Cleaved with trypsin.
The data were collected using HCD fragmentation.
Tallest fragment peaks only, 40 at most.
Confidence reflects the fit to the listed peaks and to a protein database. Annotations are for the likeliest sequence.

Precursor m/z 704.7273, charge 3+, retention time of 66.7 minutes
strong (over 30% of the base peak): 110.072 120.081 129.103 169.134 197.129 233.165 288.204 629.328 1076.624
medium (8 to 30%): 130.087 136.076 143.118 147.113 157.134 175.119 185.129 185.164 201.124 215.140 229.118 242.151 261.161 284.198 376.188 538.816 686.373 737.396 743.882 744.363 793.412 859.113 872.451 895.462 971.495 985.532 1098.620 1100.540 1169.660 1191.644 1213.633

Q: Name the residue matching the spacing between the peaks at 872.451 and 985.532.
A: A gap of 113.081 fits leucine or isoleucine (L/I), residue mass 113.084.

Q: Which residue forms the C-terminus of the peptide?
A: Arginine (R)

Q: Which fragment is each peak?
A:
- 175.119: y(1)
- 288.204: y(2)
- 629.328: y(5)
- 872.451: y(7)
- 985.532: y(8)
- 1098.620: y(9)
- 1169.660: y(10)
- 261.161: b(2)
- 376.188: b(3)
- 233.165: a(2)
- 157.134: internal AL-CO
- 185.129: internal AL
- 201.124: internal DL-CO
- 229.118: internal DL
- 242.151: internal LQ
- 284.198: internal VAL
- 120.081: imm(F)

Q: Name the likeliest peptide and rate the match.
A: LFDLLQNVALIKDPEDLR
Posterior probability: 99%